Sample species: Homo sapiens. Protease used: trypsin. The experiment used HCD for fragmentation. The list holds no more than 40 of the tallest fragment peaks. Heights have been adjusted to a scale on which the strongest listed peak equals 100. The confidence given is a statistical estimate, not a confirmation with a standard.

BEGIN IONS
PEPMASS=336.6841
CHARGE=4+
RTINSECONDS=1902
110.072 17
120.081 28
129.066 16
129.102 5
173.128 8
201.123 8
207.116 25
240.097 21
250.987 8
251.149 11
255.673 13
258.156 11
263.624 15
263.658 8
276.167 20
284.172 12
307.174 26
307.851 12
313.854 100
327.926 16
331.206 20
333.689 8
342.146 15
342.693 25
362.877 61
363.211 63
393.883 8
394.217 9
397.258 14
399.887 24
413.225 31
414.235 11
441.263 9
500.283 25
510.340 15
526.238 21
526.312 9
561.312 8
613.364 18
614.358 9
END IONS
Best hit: EQFRVASLHTR (0.99)
Modifications: none
Precursor mass error: -2.4 ppm
Bond coverage: 7 of 10
Measured neutral mass: 1342.707 Da
Order taken from the database: E1-Q2, R4-V5, T10-R11
Peak assignments:
| m/z | ion |
|---|---|
| 276.167 | y2 |
| 413.225 | y3 |
| 207.116 | y3^2+ |
| 526.312 | y4 |
| 263.658 | y4^2+ |
| 307.174 | y5^2+ |
| 342.693 | y6^2+ |
| 313.854 | y8^3+ |
| 362.877 | y9^3+ |
| 258.156 | y2-H2O |
| 333.689 | y6-H2O^2+ |
| 240.097 | b2-H2O |
| 173.128 | int SL-CO |
| 201.123 | int SL |
| 251.149 | int LH |
| 110.072 | immonium H |
| 120.081 | immonium F |
| 363.211 | y9^3+ 13C |